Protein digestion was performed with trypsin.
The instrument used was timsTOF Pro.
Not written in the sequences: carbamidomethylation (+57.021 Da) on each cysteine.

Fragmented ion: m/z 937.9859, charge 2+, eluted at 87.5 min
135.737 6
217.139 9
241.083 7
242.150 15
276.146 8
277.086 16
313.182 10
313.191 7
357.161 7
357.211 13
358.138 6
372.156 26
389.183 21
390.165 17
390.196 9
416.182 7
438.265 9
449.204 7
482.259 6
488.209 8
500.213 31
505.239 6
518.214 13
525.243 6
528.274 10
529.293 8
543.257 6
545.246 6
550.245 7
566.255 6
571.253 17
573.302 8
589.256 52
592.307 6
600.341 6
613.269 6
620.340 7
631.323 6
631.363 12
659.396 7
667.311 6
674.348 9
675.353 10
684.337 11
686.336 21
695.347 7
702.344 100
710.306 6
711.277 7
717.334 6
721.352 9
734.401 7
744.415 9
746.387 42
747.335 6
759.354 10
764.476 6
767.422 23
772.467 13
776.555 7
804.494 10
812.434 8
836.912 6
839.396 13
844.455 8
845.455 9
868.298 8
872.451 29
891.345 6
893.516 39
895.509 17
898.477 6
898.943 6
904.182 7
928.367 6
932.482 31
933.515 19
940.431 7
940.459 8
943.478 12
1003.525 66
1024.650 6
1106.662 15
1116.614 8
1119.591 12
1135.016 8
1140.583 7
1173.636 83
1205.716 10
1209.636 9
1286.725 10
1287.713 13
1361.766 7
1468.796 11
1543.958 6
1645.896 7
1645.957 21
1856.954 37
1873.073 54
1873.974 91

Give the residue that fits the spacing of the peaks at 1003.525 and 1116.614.
The observed gap, 113.089, agrees with the residue mass of leucine or isoleucine (L/I), 113.084.

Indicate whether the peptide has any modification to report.
Affirmative: oxidation on M2.

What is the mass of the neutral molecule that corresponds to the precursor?
1873.957 Da, i.e. (m/z − 1.00728) × 2.

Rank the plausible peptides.
EM[Oxidation]LQALGLASVDELIEK
Assignment confidence: secure, 99%
Other possibilities: -

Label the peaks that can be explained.
internal-ALG: 242.150
b2: 277.086
internal-LQA: 313.182
b3-18: 372.156
internal-M[Oxidation]LQ: 389.183
b3: 390.165
b4-18: 500.213
b5-18: 571.253
b5: 589.256
y5: 631.363
a6: 674.348
b6-18: 684.337
b6: 702.344
y14-18^2: 734.401
y6: 746.387
b7: 759.354
a8: 844.455
y7: 845.455
b8: 872.451
y8: 932.482
b9: 943.478
y9: 1003.525
y10: 1116.614
y11: 1173.636
y12: 1286.725
y14-17: 1468.796

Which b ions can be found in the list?
b2, b3, b5, b6, b7, b8 and b9.

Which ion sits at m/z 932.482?
The ion y8 accounts for m/z 932.482: the last 8 residues (SVDELIEK), charge 1+.